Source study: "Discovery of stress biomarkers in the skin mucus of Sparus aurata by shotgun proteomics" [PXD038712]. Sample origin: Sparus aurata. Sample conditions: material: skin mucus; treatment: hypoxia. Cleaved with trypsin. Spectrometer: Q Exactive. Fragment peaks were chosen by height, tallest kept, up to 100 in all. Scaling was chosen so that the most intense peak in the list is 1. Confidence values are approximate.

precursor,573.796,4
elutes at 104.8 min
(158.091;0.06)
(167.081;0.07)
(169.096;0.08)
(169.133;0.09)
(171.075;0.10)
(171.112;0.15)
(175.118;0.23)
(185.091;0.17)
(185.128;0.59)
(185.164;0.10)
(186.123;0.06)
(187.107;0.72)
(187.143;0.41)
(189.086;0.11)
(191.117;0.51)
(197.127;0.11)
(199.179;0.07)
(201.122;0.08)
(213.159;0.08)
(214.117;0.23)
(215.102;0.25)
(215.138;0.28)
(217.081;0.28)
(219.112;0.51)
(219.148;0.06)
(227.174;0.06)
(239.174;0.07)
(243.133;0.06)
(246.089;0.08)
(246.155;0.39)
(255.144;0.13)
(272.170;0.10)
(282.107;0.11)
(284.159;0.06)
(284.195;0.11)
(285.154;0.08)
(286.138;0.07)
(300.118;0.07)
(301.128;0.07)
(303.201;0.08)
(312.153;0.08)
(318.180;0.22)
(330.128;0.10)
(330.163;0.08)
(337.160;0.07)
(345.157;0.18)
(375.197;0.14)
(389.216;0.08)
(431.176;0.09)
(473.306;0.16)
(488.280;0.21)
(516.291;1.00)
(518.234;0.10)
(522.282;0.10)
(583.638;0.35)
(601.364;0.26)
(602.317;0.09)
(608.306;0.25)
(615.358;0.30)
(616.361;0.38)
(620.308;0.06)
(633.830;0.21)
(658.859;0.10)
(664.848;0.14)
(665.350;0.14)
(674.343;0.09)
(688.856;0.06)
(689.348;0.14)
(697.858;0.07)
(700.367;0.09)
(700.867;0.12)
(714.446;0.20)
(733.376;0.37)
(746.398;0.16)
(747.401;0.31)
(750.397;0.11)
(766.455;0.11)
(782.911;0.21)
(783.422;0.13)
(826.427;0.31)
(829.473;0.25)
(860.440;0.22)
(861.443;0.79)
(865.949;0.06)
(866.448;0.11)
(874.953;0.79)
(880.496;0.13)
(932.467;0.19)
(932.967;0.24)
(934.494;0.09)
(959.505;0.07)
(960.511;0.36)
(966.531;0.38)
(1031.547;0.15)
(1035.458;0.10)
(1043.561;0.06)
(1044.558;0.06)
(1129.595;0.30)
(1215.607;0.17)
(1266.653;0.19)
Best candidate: LTDVDPSVAQHYHDILLEAR
Match confidence: 99%
Modifications: none; Elemental formula: C101H158N28O33; Theoretical neutral mass: 2291.1546 Da; Explained intensity: 39%; Backbone bonds with an ion: 18 of 19; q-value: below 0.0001; Organism: Sparus aurata; Neutral mass: 2291.155 Da
What each peak is:
175.118: y1
246.155: y2
375.197: y3
488.280: y4
601.364: y5
714.446: y6
829.473: y7
966.531: y8
1129.595: y9
1266.653: y10
633.830: y10^2
697.858: y11^2
733.376: y12^2
782.911: y13^2
522.282: y13^3
826.427: y14^2
874.953: y15^2
583.638: y15^3
932.467: y16^2
215.138: b2
330.163: b3
158.091: y1-NH3
688.856: y11-H2O^2
689.348: y11-NH3^2
865.949: y15-H2O^2
197.127: b2-H2O
312.153: b3-H2O
187.143: a2
282.107: int. DPS-H2O
284.159: int. PSV
300.118: int. DPS
330.128: int. DVD
337.160: int. AQH
431.176: int. TDVD
620.308: int. PSVAQH
866.448: y15-H2O^2+i
932.967: y16^2+i